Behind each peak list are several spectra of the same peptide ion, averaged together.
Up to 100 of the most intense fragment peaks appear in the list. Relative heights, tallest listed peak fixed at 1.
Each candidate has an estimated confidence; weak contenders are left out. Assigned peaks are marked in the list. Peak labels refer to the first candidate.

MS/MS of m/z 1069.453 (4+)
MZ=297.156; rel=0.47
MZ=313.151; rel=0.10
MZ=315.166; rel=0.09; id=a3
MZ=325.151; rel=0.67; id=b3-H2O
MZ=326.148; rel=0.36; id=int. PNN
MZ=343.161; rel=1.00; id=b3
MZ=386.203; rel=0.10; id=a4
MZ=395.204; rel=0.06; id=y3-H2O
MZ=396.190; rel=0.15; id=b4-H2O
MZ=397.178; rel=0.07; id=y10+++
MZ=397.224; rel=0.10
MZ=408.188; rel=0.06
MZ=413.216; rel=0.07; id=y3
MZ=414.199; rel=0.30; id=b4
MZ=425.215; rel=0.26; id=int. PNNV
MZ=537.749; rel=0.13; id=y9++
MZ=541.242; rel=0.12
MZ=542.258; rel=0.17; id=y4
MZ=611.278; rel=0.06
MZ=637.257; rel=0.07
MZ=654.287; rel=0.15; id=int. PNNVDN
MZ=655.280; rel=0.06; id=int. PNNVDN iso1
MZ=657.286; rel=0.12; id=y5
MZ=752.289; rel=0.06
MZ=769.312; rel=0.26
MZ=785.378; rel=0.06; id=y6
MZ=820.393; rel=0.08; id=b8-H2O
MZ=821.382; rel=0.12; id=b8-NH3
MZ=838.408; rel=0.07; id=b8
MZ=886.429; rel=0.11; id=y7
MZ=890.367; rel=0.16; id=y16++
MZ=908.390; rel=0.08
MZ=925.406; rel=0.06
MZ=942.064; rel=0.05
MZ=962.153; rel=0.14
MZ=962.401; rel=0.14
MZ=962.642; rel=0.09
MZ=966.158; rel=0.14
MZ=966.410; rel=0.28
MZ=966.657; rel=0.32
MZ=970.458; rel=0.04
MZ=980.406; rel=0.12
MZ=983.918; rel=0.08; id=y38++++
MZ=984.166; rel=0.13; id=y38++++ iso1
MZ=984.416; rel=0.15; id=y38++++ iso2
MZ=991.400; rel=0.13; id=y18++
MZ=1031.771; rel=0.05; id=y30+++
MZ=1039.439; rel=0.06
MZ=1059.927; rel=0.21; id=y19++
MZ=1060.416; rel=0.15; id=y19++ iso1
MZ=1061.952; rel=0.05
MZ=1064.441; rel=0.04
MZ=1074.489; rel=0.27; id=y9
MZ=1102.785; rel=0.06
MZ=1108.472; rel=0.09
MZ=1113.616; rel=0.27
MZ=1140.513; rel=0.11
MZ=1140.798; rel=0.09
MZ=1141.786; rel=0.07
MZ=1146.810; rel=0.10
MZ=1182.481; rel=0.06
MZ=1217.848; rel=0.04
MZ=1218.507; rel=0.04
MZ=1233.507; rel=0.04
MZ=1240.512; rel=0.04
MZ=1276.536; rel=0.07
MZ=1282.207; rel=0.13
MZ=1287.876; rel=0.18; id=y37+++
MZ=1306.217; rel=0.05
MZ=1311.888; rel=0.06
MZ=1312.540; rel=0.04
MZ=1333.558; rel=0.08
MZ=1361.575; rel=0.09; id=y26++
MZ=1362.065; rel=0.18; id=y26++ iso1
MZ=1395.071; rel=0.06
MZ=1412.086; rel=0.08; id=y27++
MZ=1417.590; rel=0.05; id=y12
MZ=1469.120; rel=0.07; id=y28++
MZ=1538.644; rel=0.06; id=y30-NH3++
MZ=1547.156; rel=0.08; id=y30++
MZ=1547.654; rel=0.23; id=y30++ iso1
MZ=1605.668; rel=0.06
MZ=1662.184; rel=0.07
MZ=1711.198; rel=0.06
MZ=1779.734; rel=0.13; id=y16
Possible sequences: {"ENVAPNNVDNN[+0.9840]GVNTGSGGTMLHSDGSSMNNDGMTKDEEHK": "leaning", "ENVAPNNVDN[+0.9840]NGVNTGSGGTMLHSDGSSMNNDGMTKDEEHK": "doubtful"}

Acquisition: Material from Escherichia coli was analysed. The peptide ions were fragmented by HCD.